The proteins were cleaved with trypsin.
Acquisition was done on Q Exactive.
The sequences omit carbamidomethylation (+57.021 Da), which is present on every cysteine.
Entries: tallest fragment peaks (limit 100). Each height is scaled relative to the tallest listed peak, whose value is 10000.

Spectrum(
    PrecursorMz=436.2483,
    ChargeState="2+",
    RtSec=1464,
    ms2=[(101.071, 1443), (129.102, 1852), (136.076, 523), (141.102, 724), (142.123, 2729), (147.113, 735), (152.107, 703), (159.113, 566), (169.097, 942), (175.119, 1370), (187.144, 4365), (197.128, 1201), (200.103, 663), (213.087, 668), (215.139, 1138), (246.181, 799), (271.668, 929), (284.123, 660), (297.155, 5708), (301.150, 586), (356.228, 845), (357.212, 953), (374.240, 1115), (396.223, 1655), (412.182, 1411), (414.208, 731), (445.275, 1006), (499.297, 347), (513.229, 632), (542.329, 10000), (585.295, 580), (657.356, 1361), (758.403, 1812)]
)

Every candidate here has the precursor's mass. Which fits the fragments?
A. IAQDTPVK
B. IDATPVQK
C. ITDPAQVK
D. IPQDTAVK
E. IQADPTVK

Answer: C (ITDPAQVK). Per candidate, the matched b and y ions number 3 for A, 3 for B, 9 for C, 3 for D and 3 for E.

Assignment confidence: high, 99%
Fragment ions:
imm(Q): 101.071
y1-H2O: 129.102
int(PA-CO): 141.102
y1: 147.113
int(PA): 169.097
a2: 187.144
b2-H2O: 197.128
int(AQ): 200.103
int(DP): 213.087
b2: 215.139
y2: 246.181
y5++: 271.668
int(DPA): 284.123
int(PAQ): 297.155
y3-H2O: 356.228
y3-NH3: 357.212
y3: 374.240
int(PAQV): 396.223
int(DPAQ): 412.182
y4: 445.275
y5: 542.329
y6: 657.356
y7: 758.403